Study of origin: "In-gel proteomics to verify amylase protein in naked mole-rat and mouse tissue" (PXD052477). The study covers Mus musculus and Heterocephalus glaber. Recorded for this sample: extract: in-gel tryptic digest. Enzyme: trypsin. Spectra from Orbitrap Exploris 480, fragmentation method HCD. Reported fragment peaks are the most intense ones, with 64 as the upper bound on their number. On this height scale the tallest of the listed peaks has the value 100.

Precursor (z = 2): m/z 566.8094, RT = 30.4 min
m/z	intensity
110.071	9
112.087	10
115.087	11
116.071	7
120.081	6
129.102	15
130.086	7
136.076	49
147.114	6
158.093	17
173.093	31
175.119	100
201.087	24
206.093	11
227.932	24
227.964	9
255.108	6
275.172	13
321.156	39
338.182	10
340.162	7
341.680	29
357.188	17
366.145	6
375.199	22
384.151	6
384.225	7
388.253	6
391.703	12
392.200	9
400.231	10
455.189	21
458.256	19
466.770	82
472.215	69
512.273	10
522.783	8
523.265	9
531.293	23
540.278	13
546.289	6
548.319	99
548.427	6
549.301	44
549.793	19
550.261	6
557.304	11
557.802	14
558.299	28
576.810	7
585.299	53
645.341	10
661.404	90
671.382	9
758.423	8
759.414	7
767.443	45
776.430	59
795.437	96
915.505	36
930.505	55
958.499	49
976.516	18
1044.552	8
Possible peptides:
1) AERDLPLYR	0.99
Formula: C50H81N15O15
Precursor error: +0.5 ppm
Intensity explained: 77%
Bond coverage: 8 of 8
Organism: Mus musculus
Measured neutral mass: 1131.604 Da
Peptide ends: one end was not made by the enzyme
Residues the ladder does not order: none
Labelled peaks: 112.087 = Imm-R-NH3; 136.076 = Imm-Y; 158.093 = y1-NH3; 173.093 = a2; 175.119 = y1; 201.087 = b2; 321.156 = y2-NH3; 338.182 = y2; 340.162 = b3-NH3; 341.680 = b6 2+; 357.188 = b3; 455.189 = b4-NH3; 458.256 = y7-NH3 2+; 466.770 = y7 2+; 472.215 = b4; 522.783 = y8-NH3 2+; 531.293 = y8 2+; 548.319 = y4; 557.304 = a5; 557.802 = prec-H2O 2+; 558.299 = prec-NH3 2+; 585.299 = b5; 661.404 = y5; 758.423 = y6-H2O; 767.443 = a7; 776.430 = y6; 795.437 = b7; 915.505 = y7-NH3; 930.505 = a8; 958.499 = b8; 1044.552 = y8-NH3